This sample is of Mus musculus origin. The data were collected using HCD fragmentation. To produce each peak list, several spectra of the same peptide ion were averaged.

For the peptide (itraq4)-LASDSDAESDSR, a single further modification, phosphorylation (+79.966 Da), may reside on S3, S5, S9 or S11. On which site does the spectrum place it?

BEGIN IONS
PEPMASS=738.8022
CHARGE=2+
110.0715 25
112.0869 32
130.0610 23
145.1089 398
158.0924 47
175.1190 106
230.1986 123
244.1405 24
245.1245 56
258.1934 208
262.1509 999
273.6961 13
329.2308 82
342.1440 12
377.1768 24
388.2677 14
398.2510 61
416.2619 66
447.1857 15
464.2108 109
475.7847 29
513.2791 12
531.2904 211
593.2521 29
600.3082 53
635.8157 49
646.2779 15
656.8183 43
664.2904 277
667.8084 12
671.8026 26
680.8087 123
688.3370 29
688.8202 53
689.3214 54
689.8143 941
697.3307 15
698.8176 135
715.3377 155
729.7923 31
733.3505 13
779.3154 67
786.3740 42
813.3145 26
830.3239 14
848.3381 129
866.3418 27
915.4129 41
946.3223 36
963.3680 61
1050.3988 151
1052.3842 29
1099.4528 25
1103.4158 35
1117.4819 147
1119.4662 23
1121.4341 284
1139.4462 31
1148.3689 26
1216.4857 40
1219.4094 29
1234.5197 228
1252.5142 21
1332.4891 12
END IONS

For b3 at 416.2619, b4 at 531.2904 and y8 at 946.3223, S5 gives a match and placement on S3 gives none. Ion(s) y4 at 464.2108, y6 at 664.2904 and y7 at 779.3154: match for S5, no match for S9. With the modification on S5 there is a fit to y2 at 262.1509, y4 at 464.2108 and y6 at 664.2904; with it on S11 there is not. Site assignment: S5 ((itraq4)-LASDS(ph)DAESDSR).

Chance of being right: 0.99
What each peak is: imm. R-17 (112.0869) | cleaved tag (145.1089) | y1-17 (158.0924) | y1 (175.1190) | a1 (230.1986) | y2-18 (244.1405) | y2-17 (245.1245) | b1 (258.1934) | y2 (262.1509) | b2 (329.2308) | y3 (377.1768) | a3 (388.2677) | b3-18 (398.2510) | b3 (416.2619) | y4-17 (447.1857) | y4 (464.2108) | b4-18 (513.2791) | b4 (531.2904) | y5 (593.2521) | b5-98 (600.3082) | y6-18 (646.2779) | y6 (664.2904) | prec-98(2+) (689.8143) | b6-98 (715.3377) | prec-18(2+) (729.7923) | y7 (779.3154) | b7-98 (786.3740) | b6 (813.3145) | y8-98 (848.3381) | b7-18 (866.3418) | b8-98 (915.4129) | y8 (946.3223) | y9-98 (963.3680) | y10-98 (1050.3988) | b10-98 (1117.4819) | y11-98 (1121.4341) | y10 (1148.3689) | y11 (1219.4094)